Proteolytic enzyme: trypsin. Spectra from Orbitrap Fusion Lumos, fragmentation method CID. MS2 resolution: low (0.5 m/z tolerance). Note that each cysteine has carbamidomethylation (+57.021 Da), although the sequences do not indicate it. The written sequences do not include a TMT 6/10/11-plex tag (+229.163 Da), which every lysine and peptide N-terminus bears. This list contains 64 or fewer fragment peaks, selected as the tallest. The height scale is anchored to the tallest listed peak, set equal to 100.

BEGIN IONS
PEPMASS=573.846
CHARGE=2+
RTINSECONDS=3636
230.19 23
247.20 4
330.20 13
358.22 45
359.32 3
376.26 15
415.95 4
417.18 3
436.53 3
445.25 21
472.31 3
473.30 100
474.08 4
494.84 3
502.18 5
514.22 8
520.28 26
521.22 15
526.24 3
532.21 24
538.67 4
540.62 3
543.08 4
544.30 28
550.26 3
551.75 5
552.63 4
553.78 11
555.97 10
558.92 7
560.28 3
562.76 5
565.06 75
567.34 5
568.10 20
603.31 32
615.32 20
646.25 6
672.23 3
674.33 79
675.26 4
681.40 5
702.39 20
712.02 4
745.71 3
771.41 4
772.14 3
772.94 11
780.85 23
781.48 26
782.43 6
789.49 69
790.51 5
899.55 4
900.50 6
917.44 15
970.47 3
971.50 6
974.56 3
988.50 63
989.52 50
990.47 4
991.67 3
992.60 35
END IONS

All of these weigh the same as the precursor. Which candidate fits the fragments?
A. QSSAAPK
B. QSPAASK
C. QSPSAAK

Option A. b and y ions matched in the spectrum: 12 for A, 6 for B and 6 for C.

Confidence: 99%
Annotation: {"376.26": "y1 +K", "473.30": "y2 +P", "544.30": "y3 +A", "615.32": "y4 +A", "702.39": "y5 +S", "789.49": "y6 +S", "358.22": "b1 +Q", "445.25": "b2 +S", "532.21": "b3 +S", "603.31": "b4 +A", "674.33": "b5 +A", "526.24": "y3-H2O", "514.22": "b3-H2O", "330.20": "a1", "565.06": "precursor-H2O^2", "675.26": "b5 M+1", "790.51": "y6 M+1"}